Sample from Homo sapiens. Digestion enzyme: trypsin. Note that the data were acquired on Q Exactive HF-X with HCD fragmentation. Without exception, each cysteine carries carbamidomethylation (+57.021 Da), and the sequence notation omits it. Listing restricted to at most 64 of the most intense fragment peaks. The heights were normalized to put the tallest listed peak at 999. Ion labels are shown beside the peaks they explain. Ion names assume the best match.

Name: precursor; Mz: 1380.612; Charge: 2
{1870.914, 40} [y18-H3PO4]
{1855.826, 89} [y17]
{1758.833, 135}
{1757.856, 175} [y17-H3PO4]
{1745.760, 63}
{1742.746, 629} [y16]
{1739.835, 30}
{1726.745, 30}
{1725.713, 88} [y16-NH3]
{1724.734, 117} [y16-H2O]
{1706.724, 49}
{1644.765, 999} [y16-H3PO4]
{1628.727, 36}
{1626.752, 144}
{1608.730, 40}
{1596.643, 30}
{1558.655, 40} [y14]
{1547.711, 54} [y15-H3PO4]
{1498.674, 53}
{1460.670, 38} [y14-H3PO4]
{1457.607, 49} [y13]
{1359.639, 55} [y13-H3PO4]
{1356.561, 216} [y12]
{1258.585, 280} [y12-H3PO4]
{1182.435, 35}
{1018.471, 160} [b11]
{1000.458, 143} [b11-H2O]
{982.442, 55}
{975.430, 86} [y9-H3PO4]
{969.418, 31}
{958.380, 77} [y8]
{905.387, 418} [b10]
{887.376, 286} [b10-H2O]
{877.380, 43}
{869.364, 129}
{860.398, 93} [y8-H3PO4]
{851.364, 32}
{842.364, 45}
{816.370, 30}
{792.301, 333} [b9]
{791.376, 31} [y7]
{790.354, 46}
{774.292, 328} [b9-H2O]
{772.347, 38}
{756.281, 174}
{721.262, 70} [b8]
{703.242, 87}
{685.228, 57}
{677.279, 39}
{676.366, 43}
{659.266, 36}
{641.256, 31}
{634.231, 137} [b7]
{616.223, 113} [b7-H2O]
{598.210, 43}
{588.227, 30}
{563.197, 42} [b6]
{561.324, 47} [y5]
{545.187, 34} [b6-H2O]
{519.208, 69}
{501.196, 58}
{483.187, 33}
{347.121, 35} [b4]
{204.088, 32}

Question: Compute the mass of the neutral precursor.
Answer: 2759.209 Da, i.e. (m/z − 1.00728) × 2.

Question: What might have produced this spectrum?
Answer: DSGSDTASAIIPSTTPSVDS[+79.9663]DDESVVK
Confidence: 98%

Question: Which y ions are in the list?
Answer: y5, y7, y8, y12, y13, y14, y16 and y17.

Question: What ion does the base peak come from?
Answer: That's y16-H3PO4 at m/z 1644.765, in other words the last 16 residues (PSTTPSVDSDDESVVK), charge 1+ after loss of phosphoric acid.

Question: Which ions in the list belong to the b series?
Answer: b4, b6, b7, b8, b9, b10 and b11.